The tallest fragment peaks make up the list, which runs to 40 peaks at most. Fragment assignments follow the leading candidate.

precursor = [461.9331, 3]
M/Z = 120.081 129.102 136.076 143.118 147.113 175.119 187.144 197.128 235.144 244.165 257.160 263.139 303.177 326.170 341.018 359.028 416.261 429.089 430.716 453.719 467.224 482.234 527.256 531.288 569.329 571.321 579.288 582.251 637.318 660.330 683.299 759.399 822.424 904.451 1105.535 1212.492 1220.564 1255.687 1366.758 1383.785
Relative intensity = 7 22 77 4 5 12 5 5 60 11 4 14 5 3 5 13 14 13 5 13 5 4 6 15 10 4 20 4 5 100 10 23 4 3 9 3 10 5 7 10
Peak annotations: 147.113 y1 +K; 244.165 y2 +P; 569.329 y5 +PVE; 1255.687 y12; 129.102 y1-H2O; 1383.785 parent
ID: KDGSTVVKPVEPK
Confidence in the match: good
PTMs: none | Calculated monoisotopic mass: 1382.7769 Da | Error: +0.4 ppm | Explained intensity: 11% | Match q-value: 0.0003 | Residues the ladder does not order: D2-K8, P9-E11

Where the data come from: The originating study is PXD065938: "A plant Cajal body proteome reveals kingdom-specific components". This one is from Nicotiana benthamiana. Proteins were proteolysed with trypsin. Fragment peaks have been charge-reduced to 1+ wherever their charge could be determined.